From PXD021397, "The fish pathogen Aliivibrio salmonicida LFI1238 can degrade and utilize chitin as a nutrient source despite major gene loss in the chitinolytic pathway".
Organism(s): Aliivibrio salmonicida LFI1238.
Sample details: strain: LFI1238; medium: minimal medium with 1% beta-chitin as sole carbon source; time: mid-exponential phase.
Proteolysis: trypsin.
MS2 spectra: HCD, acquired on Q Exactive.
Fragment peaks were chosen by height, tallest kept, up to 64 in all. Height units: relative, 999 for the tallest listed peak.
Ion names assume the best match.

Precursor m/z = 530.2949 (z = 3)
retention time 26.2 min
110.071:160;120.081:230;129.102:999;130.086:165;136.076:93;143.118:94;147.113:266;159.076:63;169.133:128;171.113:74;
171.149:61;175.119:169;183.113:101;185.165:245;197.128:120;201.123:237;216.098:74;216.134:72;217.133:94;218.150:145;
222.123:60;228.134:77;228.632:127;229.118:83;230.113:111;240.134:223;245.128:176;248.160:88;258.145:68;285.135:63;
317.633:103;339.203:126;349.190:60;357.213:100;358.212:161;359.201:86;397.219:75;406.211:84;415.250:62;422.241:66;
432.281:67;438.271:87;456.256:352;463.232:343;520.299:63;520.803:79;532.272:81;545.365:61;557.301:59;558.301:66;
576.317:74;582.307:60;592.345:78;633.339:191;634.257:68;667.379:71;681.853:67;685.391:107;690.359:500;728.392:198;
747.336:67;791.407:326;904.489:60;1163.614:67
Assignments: y1 +K = 147.113, y2 +A = 218.150, y3 +M = 349.190, y4 +G = 406.211, y5 +G = 463.232, y6 +L = 576.317, y7 +G = 633.339, y8 +G = 690.359, y9 +T = 791.407, y10 +L = 904.489, b2 +EK = 258.145, b3 +V = 357.213, b6 +VTQ = 685.391, y1-H2O = 129.102, y1-NH3 = 130.086, y2-NH3 = 201.123, y12-H2O^2 = 558.301, b2-H2O = 240.134, b3-H2O = 339.203, b4-H2O = 438.271, b6-H2O = 667.379, TGG internal = 216.098, GGL internal = 228.134
Candidate: EKVVTQLTGGLGGMAK (confident, 99%)
PTMs: none
Formula: C68H121N19O22S
Monoisotopic mass: 1587.8654 Da
Explained intensity: 51%
Bond coverage: 12 of 15
Source protein: Dihydrolipoyl dehydrogenase (lpdA, B6ELF5)
Protein positions: 91-106
Organism: Aliivibrio salmonicida
Residues the ladder does not order: E1-K2, V4-Q6